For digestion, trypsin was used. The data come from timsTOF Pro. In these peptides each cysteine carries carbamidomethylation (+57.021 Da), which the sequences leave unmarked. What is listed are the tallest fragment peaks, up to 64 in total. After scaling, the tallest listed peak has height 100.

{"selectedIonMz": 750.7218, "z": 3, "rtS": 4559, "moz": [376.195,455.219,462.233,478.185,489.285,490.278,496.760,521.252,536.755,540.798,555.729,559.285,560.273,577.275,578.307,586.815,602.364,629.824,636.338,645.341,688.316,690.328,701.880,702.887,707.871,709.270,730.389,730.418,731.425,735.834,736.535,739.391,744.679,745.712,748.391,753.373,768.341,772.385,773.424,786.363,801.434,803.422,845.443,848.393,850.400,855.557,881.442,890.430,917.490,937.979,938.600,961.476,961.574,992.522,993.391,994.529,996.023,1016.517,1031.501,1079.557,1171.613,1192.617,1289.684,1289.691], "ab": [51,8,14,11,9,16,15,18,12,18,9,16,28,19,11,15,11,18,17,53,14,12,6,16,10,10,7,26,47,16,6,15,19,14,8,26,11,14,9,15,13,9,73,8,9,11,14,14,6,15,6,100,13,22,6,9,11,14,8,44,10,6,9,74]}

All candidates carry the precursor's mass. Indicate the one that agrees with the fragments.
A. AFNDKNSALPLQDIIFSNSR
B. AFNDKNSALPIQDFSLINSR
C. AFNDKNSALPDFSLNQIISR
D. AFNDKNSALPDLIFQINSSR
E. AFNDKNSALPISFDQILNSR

AFNDKNSALPISFDQILNSR, option E.

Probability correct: 0.99
Peak annotations: 961.476 = b9 | 845.443 = y7 | 645.341 = y11++ | 376.195 = y3 | 1079.557 = y9 | 560.273 = internal PISFD | 730.418 = y6 | 992.522 = y8 | 521.252 = b10-NH3++ | 629.824 = b12++ | 636.338 = y11-H2O++ | 496.760 = y8++ | 937.979 = b17++ | 1016.517 = y18++ | 881.442 = b16++ | 690.328 = b6 | 602.364 = y5 | 1171.613 = b11 | 489.285 = y4 | 1289.684 = y11 | 848.393 = b8 | 1192.617 = y10 | 701.880 = y12++